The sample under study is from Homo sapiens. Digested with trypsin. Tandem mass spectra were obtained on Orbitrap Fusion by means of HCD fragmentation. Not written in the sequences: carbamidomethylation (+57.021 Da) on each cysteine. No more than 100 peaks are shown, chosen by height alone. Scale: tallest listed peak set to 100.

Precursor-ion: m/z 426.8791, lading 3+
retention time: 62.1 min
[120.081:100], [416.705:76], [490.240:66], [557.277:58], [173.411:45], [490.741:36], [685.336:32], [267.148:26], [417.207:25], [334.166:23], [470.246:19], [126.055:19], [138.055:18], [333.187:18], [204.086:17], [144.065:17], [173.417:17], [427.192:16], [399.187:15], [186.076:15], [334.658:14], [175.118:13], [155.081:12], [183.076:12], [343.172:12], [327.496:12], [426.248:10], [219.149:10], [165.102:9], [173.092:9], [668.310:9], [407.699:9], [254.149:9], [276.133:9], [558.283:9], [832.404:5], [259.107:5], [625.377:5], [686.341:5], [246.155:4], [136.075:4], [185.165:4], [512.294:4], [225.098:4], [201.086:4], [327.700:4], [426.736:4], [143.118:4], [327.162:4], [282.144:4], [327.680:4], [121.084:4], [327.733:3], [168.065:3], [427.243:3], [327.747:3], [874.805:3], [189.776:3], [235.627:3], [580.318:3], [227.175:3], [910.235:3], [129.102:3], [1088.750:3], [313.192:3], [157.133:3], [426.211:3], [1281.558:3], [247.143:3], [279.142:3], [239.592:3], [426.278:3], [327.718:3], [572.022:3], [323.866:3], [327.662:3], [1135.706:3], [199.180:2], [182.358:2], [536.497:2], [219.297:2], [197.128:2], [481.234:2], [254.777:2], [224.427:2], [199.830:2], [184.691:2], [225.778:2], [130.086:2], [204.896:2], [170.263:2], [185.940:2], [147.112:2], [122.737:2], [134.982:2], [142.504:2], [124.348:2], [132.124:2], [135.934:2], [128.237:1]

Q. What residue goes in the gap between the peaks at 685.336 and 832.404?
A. The gap amounts to 147.068; the matching residue is phenylalanine (F) at residue mass 147.068.

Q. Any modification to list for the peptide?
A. No reportable modification.

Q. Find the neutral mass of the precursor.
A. 1277.615 Da; that is (m/z − 1.00728) times 3.

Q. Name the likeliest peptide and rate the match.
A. EAVFFQSHSAR
Match confidence: 99%

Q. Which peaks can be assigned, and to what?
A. 120.081 immonium F, 121.084 immonium F 13C, 173.092 a2, 175.118 y1, 183.076 b2-H2O, 201.086 b2, 219.149 internal VF-CO, 225.098 internal SH, 235.627 y4 2+, 246.155 y2, 247.143 internal VF, 276.133 internal FQ, 279.142 y5 2+, 282.144 b3-H2O, 327.162 y8 3+, 333.187 y3, 334.166 y6-H2O 2+, 334.658 y6-NH3 2+, 343.172 y6 2+, 407.699 y7-H2O 2+, 416.705 y7 2+, 417.207 y7 2+ 13C, 470.246 y4, 481.234 y8-H2O 2+, 490.240 y8 2+, 490.741 y8 2+ 13C, 557.277 y5, 558.283 y5 13C, 668.310 y6-NH3, 685.336 y6, 686.341 y6 13C, 832.404 y7